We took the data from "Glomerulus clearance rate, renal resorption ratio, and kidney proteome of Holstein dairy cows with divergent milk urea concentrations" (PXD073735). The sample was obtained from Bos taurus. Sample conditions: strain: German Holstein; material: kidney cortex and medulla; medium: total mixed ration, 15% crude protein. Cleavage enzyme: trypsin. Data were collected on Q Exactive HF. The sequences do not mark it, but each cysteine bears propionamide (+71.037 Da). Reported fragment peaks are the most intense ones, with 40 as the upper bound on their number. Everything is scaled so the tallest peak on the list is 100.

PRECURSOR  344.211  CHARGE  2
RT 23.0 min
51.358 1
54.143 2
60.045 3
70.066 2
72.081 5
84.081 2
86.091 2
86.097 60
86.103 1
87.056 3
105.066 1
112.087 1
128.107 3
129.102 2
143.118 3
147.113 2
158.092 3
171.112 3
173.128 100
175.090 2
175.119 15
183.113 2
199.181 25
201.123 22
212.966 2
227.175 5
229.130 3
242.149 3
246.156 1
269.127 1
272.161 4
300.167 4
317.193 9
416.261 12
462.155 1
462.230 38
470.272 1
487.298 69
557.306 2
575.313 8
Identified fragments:
60.05  a1
72.08  imm. V
86.10  imm. L/I
112.09  imm. R-NH3
143.12  internal AV-CO
158.09  y1-NH3
171.11  internal AV
173.13  a2
175.12  y1
183.11  b2-H2O
201.12  b2
229.13  y2-NH3
242.15  internal AVA
246.16  y2
272.16  b3
300.17  y3-NH3
317.19  y3
416.26  y4
470.27  y5-NH3
487.30  y5
Proposed sequence: SIAVAAR (near certain)
PTMs: none; Chemical formula: C29H54N10O9; Order not shown by the fragments: S1-I2